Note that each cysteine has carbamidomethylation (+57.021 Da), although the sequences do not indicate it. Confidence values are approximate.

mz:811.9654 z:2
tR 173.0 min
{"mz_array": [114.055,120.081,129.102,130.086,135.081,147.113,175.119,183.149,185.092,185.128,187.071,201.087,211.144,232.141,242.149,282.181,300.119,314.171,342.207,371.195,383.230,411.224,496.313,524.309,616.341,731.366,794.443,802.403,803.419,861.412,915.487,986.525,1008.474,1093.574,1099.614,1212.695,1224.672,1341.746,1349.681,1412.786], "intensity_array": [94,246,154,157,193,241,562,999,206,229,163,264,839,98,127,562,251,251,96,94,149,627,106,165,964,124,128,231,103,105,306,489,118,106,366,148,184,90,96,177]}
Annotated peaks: y1 (175.119), y6 (616.341), y7 (731.366), y8 (802.403), y9 (915.487), y10 (986.525), y11 (1099.614), y12 (1212.695), y13 (1341.746), y14 (1412.786), b2 (211.144), b3 (282.181), b4 (411.224), b5 (524.309), a2 (183.149), a4 (383.230), a5 (496.313), int(LA) (185.128), int(AD) (187.071), int(AE) (201.087), int(AGL) (242.149), int(LAE) (314.171), int(ALAD) (371.195)
Putative peptide: PLAELLALADAGLAER 0.99
Modified residues: none
Formula: C72H123N19O23
Calculated mass: 1621.9039 Da
Error: +7.6 ppm
Matched intensity: 76%
Cleavages seen: 10 of 15
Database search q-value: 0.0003
Protein match: Flagellar associated protein (CHLRE_14g614850v5, A0A2K3CXH6)
Position in protein: 1263-1278
Taxon: Chlamydomonas reinhardtii
Observed mass: 1621.916 Da
Cleavage: one end was not made by the enzyme
Stretches of unproven order: P1-L2, A11-E15

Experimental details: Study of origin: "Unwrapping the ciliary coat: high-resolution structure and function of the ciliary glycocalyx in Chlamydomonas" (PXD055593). organism=Chlamydomonas reinhardtii. Recorded for this sample: strain: M32; genotype: wild type; material: isolated cilia. Digestion: trypsin. Instrument and fragmentation method: Q Exactive HF, HCD.